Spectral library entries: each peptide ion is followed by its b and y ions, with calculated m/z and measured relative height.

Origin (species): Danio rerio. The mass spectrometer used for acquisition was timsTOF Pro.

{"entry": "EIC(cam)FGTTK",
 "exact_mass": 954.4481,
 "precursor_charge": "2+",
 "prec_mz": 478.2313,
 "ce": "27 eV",
 "m_z": [248.160, 349.208, 403.165, 406.230, 553.298, 713.329, 826.413],
 "ab": [14, 50, 4, 8, 96, 100, 11],
 "ion": ["y(2)", "y(3)", "b(3)", "y(4)", "y(5)", "y(6)", "y(7)"]}

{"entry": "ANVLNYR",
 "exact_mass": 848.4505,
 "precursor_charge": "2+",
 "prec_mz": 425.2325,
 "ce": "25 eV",
 "m_z": [338.182, 452.225, 565.309, 664.378, 675.346, 778.421],
 "ab": [41, 75, 100, 67, 22, 45],
 "ion": ["y(2)", "y(3)", "y(4)", "y(5)", "b(6)", "y(6)"]}

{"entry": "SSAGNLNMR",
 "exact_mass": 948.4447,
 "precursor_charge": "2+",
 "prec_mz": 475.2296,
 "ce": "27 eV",
 "m_z": [303.130, 306.159, 417.173, 420.202, 530.257, 533.286, 647.329, 704.351, 775.340, 775.388, 862.420],
 "ab": [16, 27, 7, 32, 18, 36, 22, 100, 14, 82, 5],
 "ion": ["b(4)", "y(2)", "b(5)", "y(3)", "b(6)", "y(4)", "y(5)", "y(6)", "b(8)", "y(7)", "y(8)"]}

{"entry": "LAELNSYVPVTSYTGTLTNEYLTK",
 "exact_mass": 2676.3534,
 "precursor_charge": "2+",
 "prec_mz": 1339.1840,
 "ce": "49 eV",
 "m_z": [248.160, 314.171, 361.245, 427.255, 524.308, 541.298, 628.330, 653.350, 767.393, 791.393, 868.441, 890.462, 981.525, 987.515, 1082.573, 1086.583, 1139.594, 1187.631, 1240.642, 1274.663, 1403.705, 1591.785],
 "ab": [23, 19, 21, 22, 11, 22, 27, 18, 20, 34, 20, 100, 5, 8, 5, 10, 22, 9, 20, 16, 8, 5],
 "ion": ["y(2)", "b(3)", "y(3)", "b(4)", "y(4)", "b(5)", "b(6)", "y(5)", "y(6)", "b(7)", "y(7)", "b(8)", "y(8)", "b(9)", "y(9)", "b(10)", "y(10)", "b(11)", "y(11)", "b(12)", "y(12)", "y(14)"]}

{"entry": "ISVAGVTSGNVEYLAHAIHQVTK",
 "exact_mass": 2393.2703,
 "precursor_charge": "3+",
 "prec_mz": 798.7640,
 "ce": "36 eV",
 "m_z": [300.192, 347.229, 371.229, 428.250, 475.287, 527.319, 612.346, 628.366, 715.398, 725.430, 799.912, 811.936, 840.447, 883.963, 934.487, 984.021, 985.531, 1004.564, 1012.532, 1048.050, 1074.066, 1097.584, 1114.574, 1141.100],
 "ab": [71, 85, 15, 71, 100, 95, 85, 80, 64, 34, 67, 54, 64, 71, 74, 93, 20, 77, 92, 74, 38, 15, 18, 36],
 "ion": ["b(3)", "y(3)", "b(4)", "b(5)", "y(4)", "b(6)", "y(5)", "b(7)", "b(8)", "y(6)", "b(16)^2", "y(14)^2", "y(15)^2", "y(16)^2", "y(17)^2", "y(18)^2", "b(11)", "y(9)", "y(19)^2", "y(20)^2", "b(21)^2", "y(21)^2", "b(12)", "y(22)^2"]}